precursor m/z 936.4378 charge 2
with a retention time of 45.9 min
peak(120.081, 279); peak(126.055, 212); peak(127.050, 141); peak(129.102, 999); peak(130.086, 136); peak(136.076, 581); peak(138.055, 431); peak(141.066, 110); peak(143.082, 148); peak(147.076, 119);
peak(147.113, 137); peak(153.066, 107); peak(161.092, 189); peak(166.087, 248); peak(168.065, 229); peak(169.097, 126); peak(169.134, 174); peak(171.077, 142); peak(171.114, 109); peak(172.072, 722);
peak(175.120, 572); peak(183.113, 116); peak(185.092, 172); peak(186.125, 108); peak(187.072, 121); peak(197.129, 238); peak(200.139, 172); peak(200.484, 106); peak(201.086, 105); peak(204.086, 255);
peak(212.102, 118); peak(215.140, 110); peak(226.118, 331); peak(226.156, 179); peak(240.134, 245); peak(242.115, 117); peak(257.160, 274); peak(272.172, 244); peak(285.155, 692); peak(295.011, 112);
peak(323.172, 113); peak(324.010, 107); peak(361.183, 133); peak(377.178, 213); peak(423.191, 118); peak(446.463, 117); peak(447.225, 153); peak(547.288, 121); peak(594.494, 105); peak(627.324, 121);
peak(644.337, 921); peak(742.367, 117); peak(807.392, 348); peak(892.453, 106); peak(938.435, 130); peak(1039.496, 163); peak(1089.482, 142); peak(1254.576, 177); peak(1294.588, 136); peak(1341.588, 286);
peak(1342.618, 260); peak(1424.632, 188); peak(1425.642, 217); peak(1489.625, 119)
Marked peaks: {"y1 +R": 175.120, "y3 +SD": 377.178, "y5 +GI": 547.288, "y6 +P": 644.337, "y7 +Y": 807.392, "y8 +M": 938.435, "y9 +T": 1039.496, "y12 +GGT": 1254.576, "y13 +S": 1341.588, "b2 +GN": 172.072, "b3 +I": 285.155, "a3": 257.160, "internal IVM[Oxidation]S": 447.225, "immonium Y": 136.076}
Putative IDs:
- GNIVM[Oxidation]SGGTTMYPGISDR	very high
Mods: oxidation on M5 | Chemical formula: C77H126N22O28S2 | Monoisotopic mass: 1870.8553 Da | Intensity explained: 37% | Peptide ends: one end was not made by the enzyme | Stretches of unproven order: G1-N2, V4-M5, G7-T9, G14-I15, S16-D17

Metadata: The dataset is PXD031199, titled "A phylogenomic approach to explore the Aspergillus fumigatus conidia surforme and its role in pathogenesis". Sample details: material: conidial surface peptides (trypsin shaving); medium: potato dextrose agar. The digest was prepared with trypsin. The data come from Q Exactive HF.